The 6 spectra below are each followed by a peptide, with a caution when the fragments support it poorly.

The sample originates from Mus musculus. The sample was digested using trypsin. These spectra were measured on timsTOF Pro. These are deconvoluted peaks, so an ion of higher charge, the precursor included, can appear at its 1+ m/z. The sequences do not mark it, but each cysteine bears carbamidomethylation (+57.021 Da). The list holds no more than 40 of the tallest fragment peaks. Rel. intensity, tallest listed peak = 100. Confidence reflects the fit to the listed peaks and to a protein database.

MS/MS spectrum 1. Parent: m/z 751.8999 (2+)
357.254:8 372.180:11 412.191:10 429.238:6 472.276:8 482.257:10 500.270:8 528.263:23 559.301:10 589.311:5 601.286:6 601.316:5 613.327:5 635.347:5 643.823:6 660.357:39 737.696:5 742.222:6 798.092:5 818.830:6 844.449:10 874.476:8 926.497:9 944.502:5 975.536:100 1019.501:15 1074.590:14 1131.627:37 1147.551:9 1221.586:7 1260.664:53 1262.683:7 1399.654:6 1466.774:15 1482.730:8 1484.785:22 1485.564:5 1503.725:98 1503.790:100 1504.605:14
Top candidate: EIEGVTK[hydroxyisobutyryl]TSDPLK
Est. probability: 0.90
Precursor mass error: -1.5 ppm
Intensity explained: 46%
Neutral mass: 1501.785 Da
Fragment matches: 357.254 y3 | 372.180 b3 | 429.238 y7-NH3 2+ | 472.276 y4 | 500.270 a5 | 528.263 b5 | 559.301 y5 | 660.357 y6 | 874.476 y7 | 926.497 b8-H2O | 944.502 b8 | 975.536 y8 | 1074.590 y9 | 1131.627 y10 | 1260.664 y11

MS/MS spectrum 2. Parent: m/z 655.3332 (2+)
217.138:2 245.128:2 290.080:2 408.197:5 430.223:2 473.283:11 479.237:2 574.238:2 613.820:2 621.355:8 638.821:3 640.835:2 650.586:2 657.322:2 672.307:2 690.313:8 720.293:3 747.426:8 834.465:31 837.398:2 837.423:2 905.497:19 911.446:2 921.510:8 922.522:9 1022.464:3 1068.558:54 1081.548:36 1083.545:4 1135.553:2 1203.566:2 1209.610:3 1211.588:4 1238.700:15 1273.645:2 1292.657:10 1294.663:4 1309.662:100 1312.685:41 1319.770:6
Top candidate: VECSK[hydroxyisobutyryl]FGQIR
Est. probability: 0.85
Other possibilities: other (prob. 0.15)
Precursor mass error: +1.7 ppm
Intensity explained: 40%
Neutral mass: 1308.652 Da
Fragment matches: 473.283 y4 | 672.307 b5-H2O | 690.313 b5 | 921.510 y7 | 1022.464 b8 | 1081.548 y8 | 1135.553 b9 | 1309.662 precursor

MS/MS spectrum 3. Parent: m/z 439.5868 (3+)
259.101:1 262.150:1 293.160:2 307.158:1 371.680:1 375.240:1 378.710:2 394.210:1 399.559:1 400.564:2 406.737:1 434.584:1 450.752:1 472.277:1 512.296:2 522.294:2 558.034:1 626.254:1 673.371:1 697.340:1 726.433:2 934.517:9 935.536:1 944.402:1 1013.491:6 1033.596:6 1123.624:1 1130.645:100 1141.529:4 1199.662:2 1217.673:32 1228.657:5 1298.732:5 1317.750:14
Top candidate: VSPVAHK[hydroxyisobutyryl]HLSR
Est. probability: 0.90
Precursor mass error: +1.9 ppm
Intensity explained: 72%
Neutral mass: 1315.739 Da
Fragment matches: 262.150 y2 | 375.240 y3 | 512.296 y4 | 726.433 y5 | 934.517 y7 | 1033.596 y8 | 1130.645 y9 | 1199.662 y10-H2O | 1217.673 y10

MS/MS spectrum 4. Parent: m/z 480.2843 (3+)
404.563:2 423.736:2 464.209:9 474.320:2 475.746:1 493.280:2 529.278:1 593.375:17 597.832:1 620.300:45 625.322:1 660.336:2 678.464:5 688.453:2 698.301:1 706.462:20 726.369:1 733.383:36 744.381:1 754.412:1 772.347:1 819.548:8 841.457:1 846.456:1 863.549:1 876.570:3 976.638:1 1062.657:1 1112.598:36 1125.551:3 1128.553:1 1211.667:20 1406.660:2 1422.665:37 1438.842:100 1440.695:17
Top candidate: K[hydroxyisobutyryl]KHLIIGVSSDR
Est. probability: 0.55
Other possibilities: KK[hydroxyisobutyryl]HLIIGVSSDR (prob. 0.35)
The doubt is over which residue is modified.
Neutral mass: 1437.831 Da
Fragment matches under the best match: 423.736 y8 2+ | 464.209 y4 | 593.375 b4 | 620.300 y6 | 678.464 a5 | 688.453 b5-H2O | 706.462 b5 | 733.383 y7 | 819.548 b6 | 846.456 y8 | 876.570 b7 | 1062.657 b9 | 1438.842 precursor

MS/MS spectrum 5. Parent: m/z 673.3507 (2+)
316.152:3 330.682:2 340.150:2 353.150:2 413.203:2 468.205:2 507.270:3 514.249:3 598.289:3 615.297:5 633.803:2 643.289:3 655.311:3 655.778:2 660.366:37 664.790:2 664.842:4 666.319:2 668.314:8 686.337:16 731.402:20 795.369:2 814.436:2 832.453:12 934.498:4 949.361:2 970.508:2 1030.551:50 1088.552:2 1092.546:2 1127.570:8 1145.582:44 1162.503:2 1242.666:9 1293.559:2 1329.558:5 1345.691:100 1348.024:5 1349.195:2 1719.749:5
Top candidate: TVDPTTAPSK[Lactyl]TR
Est. probability: 0.90
Precursor mass error: -1.2 ppm
Intensity explained: 82%
Neutral mass: 1344.687 Da
Fragment matches: 316.152 b3 | 413.203 b4 | 507.270 y9-NH3 2+ | 514.249 b5 | 615.297 b6 | 660.366 y5 | 664.842 precursor-NH3 2+ | 668.314 b7-H2O | 686.337 b7 | 731.402 y6 | 814.436 y7-H2O | 832.453 y7 | 1030.551 y9 | 1127.570 y10-H2O | 1145.582 y10 | 1345.691 precursor

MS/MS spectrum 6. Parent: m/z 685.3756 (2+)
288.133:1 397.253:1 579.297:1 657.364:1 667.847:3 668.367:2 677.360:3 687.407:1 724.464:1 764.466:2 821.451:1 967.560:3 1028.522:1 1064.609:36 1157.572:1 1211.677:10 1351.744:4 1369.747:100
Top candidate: GTFPENLK[hydroxyisobutyryl]HLK
Est. probability: 0.85
Other possibilities: other (prob. 0.15)
Precursor mass error: -2.6 ppm
Intensity explained: 88%
Neutral mass: 1368.737 Da
Fragment matches: 288.133 b3-H2O | 397.253 y3 | 724.464 y5 | 967.560 y7 | 1064.609 y8 | 1211.677 y9 | 1369.747 precursor